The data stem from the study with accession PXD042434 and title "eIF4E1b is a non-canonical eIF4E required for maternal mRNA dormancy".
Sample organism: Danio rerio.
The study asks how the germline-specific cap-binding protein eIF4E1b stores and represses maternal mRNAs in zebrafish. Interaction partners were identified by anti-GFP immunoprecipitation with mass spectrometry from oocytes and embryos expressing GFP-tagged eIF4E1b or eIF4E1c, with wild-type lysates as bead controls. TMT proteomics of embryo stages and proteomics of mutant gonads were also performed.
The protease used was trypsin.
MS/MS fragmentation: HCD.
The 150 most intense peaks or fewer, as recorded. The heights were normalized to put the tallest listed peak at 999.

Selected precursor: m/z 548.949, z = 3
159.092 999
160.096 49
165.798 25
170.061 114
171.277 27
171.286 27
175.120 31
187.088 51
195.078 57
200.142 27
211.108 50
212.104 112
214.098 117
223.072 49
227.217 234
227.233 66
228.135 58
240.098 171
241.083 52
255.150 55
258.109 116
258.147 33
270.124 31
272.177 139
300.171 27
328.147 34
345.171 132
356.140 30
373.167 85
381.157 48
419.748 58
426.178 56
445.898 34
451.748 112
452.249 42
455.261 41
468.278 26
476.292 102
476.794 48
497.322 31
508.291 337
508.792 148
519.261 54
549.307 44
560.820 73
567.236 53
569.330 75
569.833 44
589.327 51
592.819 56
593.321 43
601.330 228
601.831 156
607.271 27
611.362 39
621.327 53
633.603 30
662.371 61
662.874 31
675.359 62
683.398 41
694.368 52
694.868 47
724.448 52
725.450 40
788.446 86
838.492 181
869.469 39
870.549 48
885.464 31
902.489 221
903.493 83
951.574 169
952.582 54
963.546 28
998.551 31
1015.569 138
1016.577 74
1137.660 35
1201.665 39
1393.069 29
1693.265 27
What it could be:
#1 EQWWLNLRPM(ox)QK [confident]
Chemical formula: C75H113N21O19S; Monoisotopic mass: 1643.8242 Da; Explained intensity: 73%; Backbone bonds with an ion: 7 of 11; Protein's organism: Danio rerio; Precursor neutral mass: 1643.825 Da
Explained peaks: 159.09 is immonium W; 160.10 is immonium W isotope; 228.14 is int(LN); 240.10 is b2-H2O; 241.08 is b2-NH3; 258.11 is b2; 258.15 is y2-NH3; 272.18 is int(WL-CO); 300.17 is int(WL); 345.17 is int(WW-CO); 373.17 is int(WW); 419.75 is y7-CH4SO^2+; 426.18 is b3-H2O; 451.75 is y7^2+; 452.25 is y7^2+ isotope; 455.26 is y4-CH4SO; 476.29 is y8-CH4SO^2+; 476.79 is y8-CH4SO^2+ isotope; 497.32 is int(LNLR); 508.29 is y8^2+; 508.79 is y8^2+ isotope; 519.26 is y4; 569.33 is y9-CH4SO^2+; 569.83 is y9-CH4SO^2+ isotope; 592.82 is y9-NH3^2+; 593.32 is y9-NH3^2+ isotope; 601.33 is y9^2+; 601.83 is y9^2+ isotope; 611.36 is y5-CH4SO; 662.37 is y10-CH4SO^2+; 662.87 is y10-CH4SO^2+ isotope; 675.36 is y5; 694.37 is y10^2+; 694.87 is y10^2+ isotope; 724.45 is y6-CH4SO; 725.45 is y6-CH4SO isotope; 788.45 is y6; 838.49 is y7-CH4SO; 885.46 is y7-NH3; 902.49 is y7; 903.49 is y7 isotope; 951.57 is y8-CH4SO; 952.58 is y8-CH4SO isotope; 998.55 is y8-NH3; 1015.57 is y8; 1016.58 is y8 isotope; 1137.66 is y9-CH4SO